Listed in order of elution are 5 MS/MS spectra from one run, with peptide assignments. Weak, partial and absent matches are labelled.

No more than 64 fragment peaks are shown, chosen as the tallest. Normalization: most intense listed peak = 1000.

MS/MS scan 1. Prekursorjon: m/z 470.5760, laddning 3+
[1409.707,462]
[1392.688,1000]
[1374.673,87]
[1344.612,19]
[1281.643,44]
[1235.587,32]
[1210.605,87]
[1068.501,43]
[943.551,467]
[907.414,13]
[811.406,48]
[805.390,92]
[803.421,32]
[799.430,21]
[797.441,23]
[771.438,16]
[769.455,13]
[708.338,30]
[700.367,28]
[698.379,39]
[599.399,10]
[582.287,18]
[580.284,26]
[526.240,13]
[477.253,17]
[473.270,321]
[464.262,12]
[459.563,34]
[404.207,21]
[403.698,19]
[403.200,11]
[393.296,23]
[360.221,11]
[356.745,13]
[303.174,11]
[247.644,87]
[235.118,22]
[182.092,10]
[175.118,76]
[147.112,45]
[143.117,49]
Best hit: QAK(me)QESTEYRR
Match confidence: tentative, 40%
Runners-up: something else (tentative, 60%)
Ion assignments:
[1409.707,462] (p)
[1392.688,1000] (n/a)
[1374.673,87] (n/a)
[1344.612,19] (n/a)
[1281.643,44] (y10)
[1235.587,32] (b10)
[1210.605,87] (y9)
[1068.501,43] (y8)
[943.551,467] (n/a)
[907.414,13] (n/a)
[811.406,48] (y6)
[805.390,92] (n/a)
[803.421,32] (n/a)
[799.430,21] (n/a)
[797.441,23] (n/a)
[771.438,16] (n/a)
[769.455,13] (n/a)
[708.338,30] (n/a)
[700.367,28] (n/a)
[698.379,39] (n/a)
[599.399,10] (n/a)
[582.287,18] (b5-NH3)
[580.284,26] (n/a)
[526.240,13] (y8-NH3++)
[477.253,17] (y3-NH3)
[473.270,321] (n/a)
[464.262,12] (n/a)
[459.563,34] (n/a)
[404.207,21] (y9+++)
[403.698,19] (n/a)
[403.200,11] (n/a)
[393.296,23] (n/a)
[360.221,11] (n/a)
[356.745,13] (n/a)
[303.174,11] (n/a)
[247.644,87] (y3++)
[235.118,22] (n/a)
[182.092,10] (b2-H2O)
[175.118,76] (y1)
[147.112,45] (n/a)
[143.117,49] (n/a)

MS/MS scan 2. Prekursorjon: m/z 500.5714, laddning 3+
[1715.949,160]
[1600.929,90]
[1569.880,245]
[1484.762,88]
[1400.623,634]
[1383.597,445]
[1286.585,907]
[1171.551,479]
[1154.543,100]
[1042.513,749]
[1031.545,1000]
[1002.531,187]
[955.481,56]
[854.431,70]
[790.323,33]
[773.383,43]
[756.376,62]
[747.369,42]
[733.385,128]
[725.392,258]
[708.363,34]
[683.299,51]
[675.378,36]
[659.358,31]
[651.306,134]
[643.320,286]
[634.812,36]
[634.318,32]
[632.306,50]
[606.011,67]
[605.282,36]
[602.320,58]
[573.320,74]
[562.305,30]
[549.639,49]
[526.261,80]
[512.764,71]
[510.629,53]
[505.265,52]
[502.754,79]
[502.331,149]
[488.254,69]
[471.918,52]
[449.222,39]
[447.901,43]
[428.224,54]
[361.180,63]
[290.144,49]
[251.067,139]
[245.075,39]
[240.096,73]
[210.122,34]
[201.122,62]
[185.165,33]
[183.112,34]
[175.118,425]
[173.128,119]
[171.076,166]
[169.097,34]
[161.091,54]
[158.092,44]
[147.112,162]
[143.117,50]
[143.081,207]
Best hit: VNDESTEGK(me)TSYR
Match confidence: fairly confident, 90%
Runners-up: none close
Protein: Apolipoprotein B-100 (APOB, P04114)
Ion assignments:
[1715.949,160] (n/a)
[1600.929,90] (n/a)
[1569.880,245] (n/a)
[1484.762,88] (n/a)
[1400.623,634] (y12)
[1383.597,445] (y12-NH3)
[1286.585,907] (y11)
[1171.551,479] (y10)
[1154.543,100] (n/a)
[1042.513,749] (y9)
[1031.545,1000] (n/a)
[1002.531,187] (n/a)
[955.481,56] (y8)
[854.431,70] (y7)
[790.323,33] (n/a)
[773.383,43] (n/a)
[756.376,62] (n/a)
[747.369,42] (n/a)
[733.385,128] (n/a)
[725.392,258] (y6)
[708.363,34] (y6-NH3)
[683.299,51] (n/a)
[675.378,36] (n/a)
[659.358,31] (n/a)
[651.306,134] (n/a)
[643.320,286] (n/a)
[634.812,36] (n/a)
[634.318,32] (n/a)
[632.306,50] (n/a)
[606.011,67] (n/a)
[605.282,36] (n/a)
[602.320,58] (n/a)
[573.320,74] (n/a)
[562.305,30] (n/a)
[549.639,49] (n/a)
[526.261,80] (y4)
[512.764,71] (n/a)
[510.629,53] (n/a)
[505.265,52] (n/a)
[502.754,79] (n/a)
[502.331,149] (n/a)
[488.254,69] (n/a)
[471.918,52] (n/a)
[449.222,39] (n/a)
[447.901,43] (n/a)
[428.224,54] (n/a)
[361.180,63] (n/a)
[290.144,49] (n/a)
[251.067,139] (n/a)
[245.075,39] (internal DE)
[240.096,73] (n/a)
[210.122,34] (n/a)
[201.122,62] (n/a)
[185.165,33] (n/a)
[183.112,34] (n/a)
[175.118,425] (y1)
[173.128,119] (n/a)
[171.076,166] (n/a)
[169.097,34] (n/a)
[161.091,54] (n/a)
[158.092,44] (y1-NH3)
[147.112,162] (n/a)
[143.117,50] (n/a)
[143.081,207] (n/a)

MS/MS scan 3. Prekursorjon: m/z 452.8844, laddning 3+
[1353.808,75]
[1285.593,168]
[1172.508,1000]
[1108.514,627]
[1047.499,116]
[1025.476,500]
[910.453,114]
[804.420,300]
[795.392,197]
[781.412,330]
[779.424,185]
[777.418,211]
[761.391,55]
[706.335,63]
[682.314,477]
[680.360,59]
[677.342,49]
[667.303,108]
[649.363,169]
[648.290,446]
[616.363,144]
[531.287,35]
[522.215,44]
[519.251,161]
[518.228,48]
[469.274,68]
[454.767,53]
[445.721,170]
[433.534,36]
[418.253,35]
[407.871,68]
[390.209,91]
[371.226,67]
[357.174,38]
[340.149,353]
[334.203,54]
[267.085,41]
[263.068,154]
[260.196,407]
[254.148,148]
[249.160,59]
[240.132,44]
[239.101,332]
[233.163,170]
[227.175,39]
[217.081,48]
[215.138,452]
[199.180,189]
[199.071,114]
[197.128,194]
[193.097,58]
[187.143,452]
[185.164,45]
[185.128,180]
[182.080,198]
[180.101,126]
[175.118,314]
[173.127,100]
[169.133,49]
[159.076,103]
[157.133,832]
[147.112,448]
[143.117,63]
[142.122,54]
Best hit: ALM(ox)DETM(diox)KELK
Match confidence: fairly confident, 90%
Runners-up: none close
Protein: Apolipoprotein E (APOE, P02649)
Ion assignments:
[1353.808,75] (n/a)
[1285.593,168] (y10)
[1172.508,1000] (y9)
[1108.514,627] (y9-CH4SO)
[1047.499,116] (n/a)
[1025.476,500] (y8)
[910.453,114] (y7)
[804.420,300] (n/a)
[795.392,197] (n/a)
[781.412,330] (y6)
[779.424,185] (n/a)
[777.418,211] (n/a)
[761.391,55] (n/a)
[706.335,63] (n/a)
[682.314,477] (n/a)
[680.360,59] (y5)
[677.342,49] (n/a)
[667.303,108] (n/a)
[649.363,169] (n/a)
[648.290,446] (n/a)
[616.363,144] (n/a)
[531.287,35] (n/a)
[522.215,44] (n/a)
[519.251,161] (n/a)
[518.228,48] (n/a)
[469.274,68] (n/a)
[454.767,53] (n/a)
[445.721,170] (n/a)
[433.534,36] (n/a)
[418.253,35] (n/a)
[407.871,68] (n/a)
[390.209,91] (n/a)
[371.226,67] (y3-H2O)
[357.174,38] (n/a)
[340.149,353] (n/a)
[334.203,54] (n/a)
[267.085,41] (n/a)
[263.068,154] (n/a)
[260.196,407] (y2)
[254.148,148] (n/a)
[249.160,59] (n/a)
[240.132,44] (n/a)
[239.101,332] (n/a)
[233.163,170] (n/a)
[227.175,39] (n/a)
[217.081,48] (n/a)
[215.138,452] (n/a)
[199.180,189] (n/a)
[199.071,114] (n/a)
[197.128,194] (n/a)
[193.097,58] (n/a)
[187.143,452] (n/a)
[185.164,45] (n/a)
[185.128,180] (b2)
[182.080,198] (n/a)
[180.101,126] (n/a)
[175.118,314] (n/a)
[173.127,100] (n/a)
[169.133,49] (n/a)
[159.076,103] (n/a)
[157.133,832] (a2)
[147.112,448] (y1)
[143.117,63] (n/a)
[142.122,54] (n/a)

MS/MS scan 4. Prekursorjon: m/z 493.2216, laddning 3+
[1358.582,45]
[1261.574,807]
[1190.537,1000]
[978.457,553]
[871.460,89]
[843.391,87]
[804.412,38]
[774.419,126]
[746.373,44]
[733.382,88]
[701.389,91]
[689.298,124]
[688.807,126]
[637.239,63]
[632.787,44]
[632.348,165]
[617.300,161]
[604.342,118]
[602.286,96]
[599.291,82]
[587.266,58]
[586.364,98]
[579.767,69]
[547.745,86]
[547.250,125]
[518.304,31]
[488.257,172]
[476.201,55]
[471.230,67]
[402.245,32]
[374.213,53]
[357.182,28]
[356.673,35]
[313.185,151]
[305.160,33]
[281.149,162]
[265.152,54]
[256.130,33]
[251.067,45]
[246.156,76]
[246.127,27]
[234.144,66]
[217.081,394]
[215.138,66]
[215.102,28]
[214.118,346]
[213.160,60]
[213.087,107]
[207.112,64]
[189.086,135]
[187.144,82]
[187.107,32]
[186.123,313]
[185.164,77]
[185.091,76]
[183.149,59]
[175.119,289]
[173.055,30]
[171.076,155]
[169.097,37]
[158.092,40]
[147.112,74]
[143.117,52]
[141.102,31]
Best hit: TDAPDLPEENQAR and a sodium ion in place of a proton (+21.982 Da), position not fixed by the fragments
Match confidence: fairly confident, 90%
Runners-up: none close
Protein: Complement C5 (C5, P01031)
Ion assignments:
[1358.582,45] (y12-H2O)
[1261.574,807] (y11)
[1190.537,1000] (y10)
[978.457,553] (y8)
[871.460,89] (n/a)
[843.391,87] (n/a)
[804.412,38] (n/a)
[774.419,126] (n/a)
[746.373,44] (n/a)
[733.382,88] (n/a)
[701.389,91] (n/a)
[689.298,124] (n/a)
[688.807,126] (y12++)
[637.239,63] (n/a)
[632.787,44] (n/a)
[632.348,165] (n/a)
[617.300,161] (y5)
[604.342,118] (n/a)
[602.286,96] (n/a)
[599.291,82] (y5-H2O)
[587.266,58] (y10-NH3++)
[586.364,98] (n/a)
[579.767,69] (n/a)
[547.745,86] (n/a)
[547.250,125] (y9++)
[518.304,31] (n/a)
[488.257,172] (y4)
[476.201,55] (n/a)
[471.230,67] (y4-NH3)
[402.245,32] (n/a)
[374.213,53] (y3)
[357.182,28] (n/a)
[356.673,35] (n/a)
[313.185,151] (n/a)
[305.160,33] (n/a)
[281.149,162] (n/a)
[265.152,54] (n/a)
[256.130,33] (n/a)
[251.067,45] (n/a)
[246.156,76] (y2)
[246.127,27] (n/a)
[234.144,66] (n/a)
[217.081,394] (b2)
[215.138,66] (n/a)
[215.102,28] (n/a)
[214.118,346] (n/a)
[213.160,60] (n/a)
[213.087,107] (internal PD)
[207.112,64] (n/a)
[189.086,135] (a2)
[187.144,82] (n/a)
[187.107,32] (n/a)
[186.123,313] (n/a)
[185.164,77] (n/a)
[185.091,76] (internal PD-CO)
[183.149,59] (n/a)
[175.119,289] (y1)
[173.055,30] (n/a)
[171.076,155] (n/a)
[169.097,37] (internal AP)
[158.092,40] (y1-NH3)
[147.112,74] (n/a)
[143.117,52] (n/a)
[141.102,31] (internal AP-CO)

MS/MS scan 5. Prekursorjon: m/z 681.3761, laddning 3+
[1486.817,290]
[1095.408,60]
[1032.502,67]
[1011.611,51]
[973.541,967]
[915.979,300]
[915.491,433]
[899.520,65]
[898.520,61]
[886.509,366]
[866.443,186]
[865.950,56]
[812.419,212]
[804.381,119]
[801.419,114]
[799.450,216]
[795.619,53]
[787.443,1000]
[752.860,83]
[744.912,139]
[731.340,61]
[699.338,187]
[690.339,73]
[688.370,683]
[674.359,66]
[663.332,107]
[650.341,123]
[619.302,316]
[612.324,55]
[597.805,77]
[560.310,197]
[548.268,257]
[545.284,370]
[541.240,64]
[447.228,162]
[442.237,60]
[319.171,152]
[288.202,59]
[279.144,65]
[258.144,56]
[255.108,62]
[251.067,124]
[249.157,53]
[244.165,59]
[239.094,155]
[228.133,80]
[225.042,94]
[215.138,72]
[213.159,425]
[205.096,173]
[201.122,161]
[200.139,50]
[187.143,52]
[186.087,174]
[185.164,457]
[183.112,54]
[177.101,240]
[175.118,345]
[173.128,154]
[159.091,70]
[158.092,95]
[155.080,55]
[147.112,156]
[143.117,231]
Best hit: VLVEDTK(me)VLVQNAAGSQEK
Match confidence: leaning, 80%
Runners-up: VLVED(me)TKVLVQNAAGSQEK (doubtful, 5%); something else (doubtful, 15%)
Protein: Talin-1 (TLN1, Q9Y490)
Ion assignments under the best match:
[1486.817,290] (y14)
[1095.408,60] (n/a)
[1032.502,67] (n/a)
[1011.611,51] (b9)
[973.541,967] (n/a)
[915.979,300] (n/a)
[915.491,433] (n/a)
[899.520,65] (b8 isotope)
[898.520,61] (b8)
[886.509,366] (n/a)
[866.443,186] (n/a)
[865.950,56] (y16++)
[812.419,212] (n/a)
[804.381,119] (y8)
[801.419,114] (y15++)
[799.450,216] (b7)
[795.619,53] (n/a)
[787.443,1000] (n/a)
[752.860,83] (n/a)
[744.912,139] (n/a)
[731.340,61] (n/a)
[699.338,187] (n/a)
[690.339,73] (y7)
[688.370,683] (n/a)
[674.359,66] (n/a)
[663.332,107] (n/a)
[650.341,123] (n/a)
[619.302,316] (y6)
[612.324,55] (n/a)
[597.805,77] (n/a)
[560.310,197] (n/a)
[548.268,257] (y5)
[545.284,370] (n/a)
[541.240,64] (n/a)
[447.228,162] (n/a)
[442.237,60] (n/a)
[319.171,152] (n/a)
[288.202,59] (n/a)
[279.144,65] (n/a)
[258.144,56] (y2-H2O)
[255.108,62] (n/a)
[251.067,124] (n/a)
[249.157,53] (n/a)
[244.165,59] (n/a)
[239.094,155] (n/a)
[228.133,80] (n/a)
[225.042,94] (n/a)
[215.138,72] (n/a)
[213.159,425] (b2)
[205.096,173] (n/a)
[201.122,161] (n/a)
[200.139,50] (n/a)
[187.143,52] (n/a)
[186.087,174] (n/a)
[185.164,457] (a2)
[183.112,54] (n/a)
[177.101,240] (n/a)
[175.118,345] (n/a)
[173.128,154] (n/a)
[159.091,70] (n/a)
[158.092,95] (n/a)
[155.080,55] (n/a)
[147.112,156] (y1)
[143.117,231] (n/a)

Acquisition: This one is from Homo sapiens. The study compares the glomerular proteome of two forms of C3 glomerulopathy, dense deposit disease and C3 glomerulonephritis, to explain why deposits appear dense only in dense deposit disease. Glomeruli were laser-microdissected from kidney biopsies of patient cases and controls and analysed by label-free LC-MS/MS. The sample: material: laser-microdissected glomeruli (FFPE kidney biopsy); clinical group: dense deposit disease. Proteins were subjected to digestion with trypsin.